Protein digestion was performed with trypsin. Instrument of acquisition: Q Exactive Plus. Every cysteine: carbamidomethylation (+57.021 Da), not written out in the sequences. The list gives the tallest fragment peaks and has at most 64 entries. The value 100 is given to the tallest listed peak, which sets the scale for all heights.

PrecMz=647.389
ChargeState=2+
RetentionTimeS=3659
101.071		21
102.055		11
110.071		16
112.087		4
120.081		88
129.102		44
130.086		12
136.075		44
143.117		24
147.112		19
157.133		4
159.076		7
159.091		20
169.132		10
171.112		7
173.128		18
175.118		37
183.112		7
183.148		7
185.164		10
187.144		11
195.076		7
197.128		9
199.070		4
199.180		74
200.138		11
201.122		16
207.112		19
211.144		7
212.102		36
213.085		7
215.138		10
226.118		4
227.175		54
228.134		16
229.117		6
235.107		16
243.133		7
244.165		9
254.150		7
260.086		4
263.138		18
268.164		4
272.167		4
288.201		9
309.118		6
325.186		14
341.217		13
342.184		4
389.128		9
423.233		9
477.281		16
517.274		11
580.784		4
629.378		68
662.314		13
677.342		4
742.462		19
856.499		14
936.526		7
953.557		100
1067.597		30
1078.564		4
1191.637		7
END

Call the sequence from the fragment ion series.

The precursor appears at m/z 647.389 with charge 2+; its neutral mass is 1292.763 Da.

Start at 19.018 (water plus a proton) and follow the y series from the C-terminus:
y1 175.118: +156.100 = R
y2 288.201: +113.083 = L/I
y 629.378: +341.177 = an unassigned stretch
y 742.462: +113.084 = L/I
y 856.499: +114.037 = N
y 953.557: +97.058 = P
y 1067.597: +114.040 = N
How far from the last y ion to MH+? 226.17 = possibly L/I + L/I

Reading from the N-terminal end, the b series starts at a proton (1.007):
b2 227.175: +226.168 = possibly L/I + L/I
b3 341.217: +114.042 = N

Reading, N- to C-terminus: {226.168}NPNL{341.177}LR (unresolved stretches are given as masses). Mass does not tell L from I, so L stands for either.

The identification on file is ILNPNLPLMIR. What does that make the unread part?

The gap of 226.168 is IL, calculated 226.168.
The gap of 341.177 is PLM, calculated 341.177.
Peptide mass: 1292.764 Da (calculated).

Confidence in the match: almost certain
Peak identities:
112.087: immonium R-NH3
175.118: y1+
199.180: a2+
227.175: b2+
288.201: y2+
325.186: int. LNP
341.217: b3+
342.184: int. PLM
477.281: y8++
629.378: y5+
742.462: y6+
856.499: y7+
936.526: y8-NH3+
953.557: y8+
1067.597: y9+